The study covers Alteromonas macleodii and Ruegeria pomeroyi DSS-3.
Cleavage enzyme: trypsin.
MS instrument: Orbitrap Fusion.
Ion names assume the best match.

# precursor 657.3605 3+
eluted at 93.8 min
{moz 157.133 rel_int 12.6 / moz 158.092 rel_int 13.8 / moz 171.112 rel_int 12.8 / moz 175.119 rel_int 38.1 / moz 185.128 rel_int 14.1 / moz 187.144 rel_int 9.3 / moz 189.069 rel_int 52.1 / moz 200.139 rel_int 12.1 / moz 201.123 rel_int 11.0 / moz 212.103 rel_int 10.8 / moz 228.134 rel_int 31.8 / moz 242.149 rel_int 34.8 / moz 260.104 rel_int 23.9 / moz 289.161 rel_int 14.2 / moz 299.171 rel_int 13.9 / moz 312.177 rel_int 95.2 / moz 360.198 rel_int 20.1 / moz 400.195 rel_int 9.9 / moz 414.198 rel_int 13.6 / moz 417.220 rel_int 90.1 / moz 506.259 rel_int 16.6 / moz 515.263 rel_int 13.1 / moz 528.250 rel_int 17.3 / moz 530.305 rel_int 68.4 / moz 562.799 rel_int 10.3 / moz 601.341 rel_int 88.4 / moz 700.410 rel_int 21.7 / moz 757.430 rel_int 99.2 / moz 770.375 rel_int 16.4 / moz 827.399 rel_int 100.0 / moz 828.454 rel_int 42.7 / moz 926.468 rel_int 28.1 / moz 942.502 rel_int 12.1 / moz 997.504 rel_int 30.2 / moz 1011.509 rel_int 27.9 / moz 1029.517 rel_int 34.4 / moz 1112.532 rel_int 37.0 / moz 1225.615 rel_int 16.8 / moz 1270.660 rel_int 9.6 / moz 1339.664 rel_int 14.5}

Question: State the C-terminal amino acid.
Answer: It is arginine (R).

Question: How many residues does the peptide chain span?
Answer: It contains 21 residues.

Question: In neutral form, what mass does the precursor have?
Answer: 1969.060 Da, the result of (m/z minus 1.00728) times 3.

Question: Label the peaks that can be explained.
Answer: {"internal-IA-CO": 157.13, "y1-NH3": 158.09, "internal-VA": 171.11, "y1": 175.12, "internal-IA": 185.13, "internal-SL": 201.12, "internal-AGV": 228.13, "b2": 242.15, "y3": 289.16, "internal-AGVA": 299.17, "y4": 360.20, "y5-NH3": 400.20, "y5": 417.22, "b10-H2O^2": 506.26, "b10^2": 515.26, "y6": 530.31, "b11-H2O^2": 562.80, "y7": 601.34, "y8": 700.41, "y9": 757.43, "b10-H2O": 1011.51, "b10": 1029.52, "b13": 1270.66}

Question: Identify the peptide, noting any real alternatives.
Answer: LQSEKGDIASLAGVAIGAGGR
Confidence: very strong
Probable second peptide in the scan: MGATSALNLDAVGLETDHR (3+, m/z 657.66): b2 189.07, b3 260.10, y2 312.18, y4 528.25, y6 770.38, y7 827.40, y8 926.47, y9 997.50, y10 1112.53, y11 1225.62, y12 1339.66